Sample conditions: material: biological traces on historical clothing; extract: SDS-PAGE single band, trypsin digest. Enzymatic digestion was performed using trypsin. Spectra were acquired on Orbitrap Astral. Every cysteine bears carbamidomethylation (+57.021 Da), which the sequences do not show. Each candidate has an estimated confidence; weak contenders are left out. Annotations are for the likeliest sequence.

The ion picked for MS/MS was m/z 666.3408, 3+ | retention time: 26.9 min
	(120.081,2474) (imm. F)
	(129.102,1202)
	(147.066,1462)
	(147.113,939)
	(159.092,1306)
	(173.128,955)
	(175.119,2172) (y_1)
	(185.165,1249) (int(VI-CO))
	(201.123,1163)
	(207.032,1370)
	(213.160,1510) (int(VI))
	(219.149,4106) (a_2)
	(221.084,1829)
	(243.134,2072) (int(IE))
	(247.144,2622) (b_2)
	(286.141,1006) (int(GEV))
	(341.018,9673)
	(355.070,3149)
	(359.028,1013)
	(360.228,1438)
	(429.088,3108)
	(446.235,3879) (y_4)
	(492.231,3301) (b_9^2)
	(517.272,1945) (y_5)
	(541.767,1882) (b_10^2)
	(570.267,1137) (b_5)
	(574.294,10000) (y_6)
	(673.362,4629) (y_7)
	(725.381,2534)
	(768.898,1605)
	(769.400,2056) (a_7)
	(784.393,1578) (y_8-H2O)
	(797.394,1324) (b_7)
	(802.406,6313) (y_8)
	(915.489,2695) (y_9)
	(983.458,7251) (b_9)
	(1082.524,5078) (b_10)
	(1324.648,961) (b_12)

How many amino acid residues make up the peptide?
The peptide has 19 residues.

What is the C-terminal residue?
R (arginine).

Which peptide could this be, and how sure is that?
1. VFGHENLGEVIEVGAGVDR	99%

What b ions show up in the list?
b2, b5, b7, b9, b10 and b12.

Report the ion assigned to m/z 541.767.
m/z 541.767 is labelled b_10^2, which refers to the first 10 residues (VFGHENLGEV), charge 2+.